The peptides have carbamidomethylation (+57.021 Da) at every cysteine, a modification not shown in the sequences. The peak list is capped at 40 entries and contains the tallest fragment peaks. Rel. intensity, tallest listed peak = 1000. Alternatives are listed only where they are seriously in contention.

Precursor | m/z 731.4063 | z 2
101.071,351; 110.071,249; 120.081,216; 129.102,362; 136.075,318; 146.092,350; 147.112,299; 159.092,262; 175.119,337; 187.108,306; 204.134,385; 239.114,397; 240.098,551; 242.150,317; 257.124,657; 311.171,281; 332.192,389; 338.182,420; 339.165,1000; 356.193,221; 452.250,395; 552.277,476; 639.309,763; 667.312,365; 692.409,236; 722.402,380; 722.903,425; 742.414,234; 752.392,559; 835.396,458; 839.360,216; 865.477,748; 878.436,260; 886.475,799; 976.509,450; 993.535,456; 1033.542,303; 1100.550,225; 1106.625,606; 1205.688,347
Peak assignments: 101.071 [a1] | 129.102 [y1-H2O] | 136.075 [imm Y] | 147.112 [y1] | 187.108 [y2-NH3] | 204.134 [y2] | 239.114 [b2-H2O] | 240.098 [b2-NH3] | 242.150 [int. IQ] | 257.124 [b2] | 332.192 [y3] | 338.182 [b3-H2O] | 339.165 [b3-NH3] | 356.193 [b3] | 452.250 [b4-NH3] | 552.277 [y5] | 639.309 [y6] | 692.409 [b6-H2O] | 722.402 [parent-H2O^2] | 722.903 [parent-H2O^2 isotope] | 752.392 [y7] | 865.477 [y8] | 976.509 [y9-NH3] | 993.535 [y9] | 1106.625 [y10] | 1205.688 [y11]
Shortlist:
- QQVIQLLSGYQGK (confidence 99%)
PTMs: none; Calculated mass: 1460.7987 Da; Precursor mass error: -0.5 ppm; Matched intensity: 72%; Protein: ATP-dependent Clp protease ATP-binding subunit ClpC1 (clpC1, P9WPC9); Position in protein: 136-148; Organism: Mycobacterium tuberculosis; Residues the ladder does not order: G9-Y10

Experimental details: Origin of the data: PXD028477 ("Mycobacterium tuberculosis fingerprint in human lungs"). The study's record names Homo sapiens and Mycobacterium tuberculosis H37Rv. Recorded for this sample: material: exhaled breath condensate; extract: total protein, trypsin digest. Proteins were subjected to digestion with trypsin. Note that the instrument was Q Exactive HF-X.